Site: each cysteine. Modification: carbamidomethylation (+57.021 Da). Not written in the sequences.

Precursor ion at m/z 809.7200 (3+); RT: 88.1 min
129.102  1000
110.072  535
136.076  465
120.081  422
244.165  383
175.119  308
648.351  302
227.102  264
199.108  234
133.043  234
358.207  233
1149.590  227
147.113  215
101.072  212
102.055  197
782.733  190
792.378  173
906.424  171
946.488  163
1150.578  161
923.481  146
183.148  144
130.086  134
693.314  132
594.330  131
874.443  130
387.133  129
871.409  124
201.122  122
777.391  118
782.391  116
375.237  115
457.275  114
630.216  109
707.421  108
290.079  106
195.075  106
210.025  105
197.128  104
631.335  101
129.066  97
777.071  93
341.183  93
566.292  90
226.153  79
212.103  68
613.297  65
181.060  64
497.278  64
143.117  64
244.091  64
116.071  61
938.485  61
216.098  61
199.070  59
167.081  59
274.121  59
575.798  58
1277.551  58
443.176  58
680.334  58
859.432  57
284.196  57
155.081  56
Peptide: KFVLCPECENPETDLHVNPK at M+1
Estimated probability: 90%
Calculated mass: 2425.1406 Da
Share of listed intensity explained: 54%
Bonds covered: 11 of 19
Protein: Eukaryotic translation initiation factor 5 (EIF5, P55010)
Taxon: Homo sapiens
Residues the ladder does not order: K1-V3, L4-C5, P6-E7, C8-N10, P11-E12, T13-D14
Annotation:
129.102  1000 (y1-18)
110.072  535 (imm H)
136.076  465 (none)
120.081  422 (imm F)
244.165  383 (y2)
175.119  308 (none)
648.351  302 (b5)
227.102  264 (none)
199.108  234 (none)
133.043  234 (imm C(cam))
358.207  233 (y3)
1149.590  227 (y10)
147.113  215 (y1)
101.072  212 (none)
102.055  197 (imm E)
782.733  190 (none)
792.378  173 (none)
906.424  171 (none)
946.488  163 (none)
1150.578  161 (none)
923.481  146 (y8)
183.148  144 (none)
130.086  134 (y1-17)
693.314  132 (PETDLH internal)
594.330  131 (y5)
874.443  130 (b7)
387.133  129 (CPE internal)
871.409  124 (none)
201.122  122 (none)
777.391  118 (none)
782.391  116 (none)
375.237  115 (b3)
457.275  114 (y4)
630.216  109 (PECEN internal)
707.421  108 (y6)
290.079  106 (none)
195.075  106 (none)
210.025  105 (none)
197.128  104 (none)
631.335  101 (b5-17)
129.066  97 (none)
777.071  93 (none)
341.183  93 (y3-17)
566.292  90 (y10-18^2)
226.153  79 (y2-18)
212.103  68 (none)
613.297  65 (none)
181.060  64 (none)
497.278  64 (none)
143.117  64 (none)
244.091  64 (none)
116.071  61 (none)
938.485  61 (none)
216.098  61 (none)
199.070  59 (none)
167.081  59 (none)
274.121  59 (none)
575.798  58 (none)
1277.551  58 (b10)
443.176  58 (PETD internal)
680.334  58 (none)
859.432  57 (none)
284.196  57 (none)
155.081  56 (none)

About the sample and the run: The sample analysed here came from Homo sapiens. Conditions of this sample: material: peripheral blood mononuclear cells; treatment: inflammatory stimulation plus dexamethasone; extract: cytoplasmic proteins. The protein sample was treated with trypsin for digestion. Fragmentation was carried out by HCD.